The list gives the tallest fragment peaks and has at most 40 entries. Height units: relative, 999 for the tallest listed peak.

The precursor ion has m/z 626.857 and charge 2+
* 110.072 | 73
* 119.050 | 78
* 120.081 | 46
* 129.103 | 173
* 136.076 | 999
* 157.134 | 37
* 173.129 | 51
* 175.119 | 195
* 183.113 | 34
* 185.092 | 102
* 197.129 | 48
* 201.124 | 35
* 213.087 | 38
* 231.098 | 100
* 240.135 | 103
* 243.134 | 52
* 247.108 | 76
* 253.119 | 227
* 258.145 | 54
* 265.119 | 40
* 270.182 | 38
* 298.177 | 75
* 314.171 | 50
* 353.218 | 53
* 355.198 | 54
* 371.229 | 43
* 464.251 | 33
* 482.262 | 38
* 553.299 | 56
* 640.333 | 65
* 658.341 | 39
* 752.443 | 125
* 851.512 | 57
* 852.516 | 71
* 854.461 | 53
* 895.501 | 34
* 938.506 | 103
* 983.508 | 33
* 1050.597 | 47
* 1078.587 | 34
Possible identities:
- (ac)-AALGEPVRLER [0.90]
PTMs: acetylation on the N-terminus | Calculated mass: 1251.6935 Da | From protein: Protein lin-7 homolog C (Lin7c, O88952) | Residues: 2-12 | Observed mass: 1251.699 Da
Fragment ions: 175.119 [y1], 185.092 [b2], 298.177 [b3], 355.198 [b4], 1078.587 [b10], 752.443 [y6-NH3], 938.506 [y8-NH3], 270.182 [a3], 1050.597 [a10]

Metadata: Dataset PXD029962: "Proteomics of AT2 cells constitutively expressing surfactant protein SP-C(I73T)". The specimen is from Mus musculus. Sample details: strain: C57BL/6J; material: isolated lung alveolar type 2 cells; genotype: Sftpc I73T knock-in with Emc3 deletion in AT2 cells (I73T/CreERT;Emc3 flox/flox). Digestion of the proteins employed trypsin. Instrument and fragmentation method: Q Exactive HF, HCD.